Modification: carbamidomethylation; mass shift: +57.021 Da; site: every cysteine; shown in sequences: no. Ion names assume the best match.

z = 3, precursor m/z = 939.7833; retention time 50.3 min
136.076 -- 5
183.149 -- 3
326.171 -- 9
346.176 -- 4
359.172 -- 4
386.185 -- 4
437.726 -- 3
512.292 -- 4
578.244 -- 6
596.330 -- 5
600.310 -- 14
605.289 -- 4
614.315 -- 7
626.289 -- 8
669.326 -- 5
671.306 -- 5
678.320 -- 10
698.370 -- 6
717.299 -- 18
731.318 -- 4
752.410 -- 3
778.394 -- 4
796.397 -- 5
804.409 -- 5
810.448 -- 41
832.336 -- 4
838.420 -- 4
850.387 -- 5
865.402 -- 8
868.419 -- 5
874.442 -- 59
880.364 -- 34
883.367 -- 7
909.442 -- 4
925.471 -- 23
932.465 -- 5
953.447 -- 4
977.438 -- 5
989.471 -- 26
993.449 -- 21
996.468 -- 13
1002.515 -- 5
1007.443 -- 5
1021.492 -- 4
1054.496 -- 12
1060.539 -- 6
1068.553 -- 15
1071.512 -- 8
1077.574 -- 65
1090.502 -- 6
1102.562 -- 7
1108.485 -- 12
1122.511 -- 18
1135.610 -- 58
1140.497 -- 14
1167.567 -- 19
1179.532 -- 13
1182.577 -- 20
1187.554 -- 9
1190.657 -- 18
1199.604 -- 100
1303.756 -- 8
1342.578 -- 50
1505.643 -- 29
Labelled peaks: 1199.60 y(11); 874.44 y(8); 1135.61 y(11)-CH4SO; 1342.58 b(11); 810.45 y(8)-CH4SO; 1505.64 b(12); 989.47 y(9); 925.47 y(9)-CH4SO; 993.45 b(8)-H2O; 1182.58 y(11)-NH3; 1122.51 b(9)-H2O; 600.31 y(11)++; 1140.50 b(9); 678.32 y(6); 326.17 internal PLD; 626.29 b(5); 883.37 b(7); 1102.56 y(10); 136.08 immonium Y; 669.33 internal PLDPVM[Oxidation]; 386.19 internal PCK; 346.18 b(3)-H2O; 437.73 y(8)++
Leading candidate: YSLFDPCKEMAYIPLDPVM[Oxidation]QAQGK (90%)
Error: +2.0 ppm
Observed mass: 2816.328 Da

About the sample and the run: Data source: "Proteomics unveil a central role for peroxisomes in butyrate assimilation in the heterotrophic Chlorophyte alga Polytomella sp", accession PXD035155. Material from Polytomella sp. SAG 198.80 was analysed. Sample details: strain: SAG 198.80; material: cells; medium: HBP medium with butyrate (1 gC/L); time: exponential growth phase. Proteins were digested with trypsin. Spectrometer: Q Exactive HF.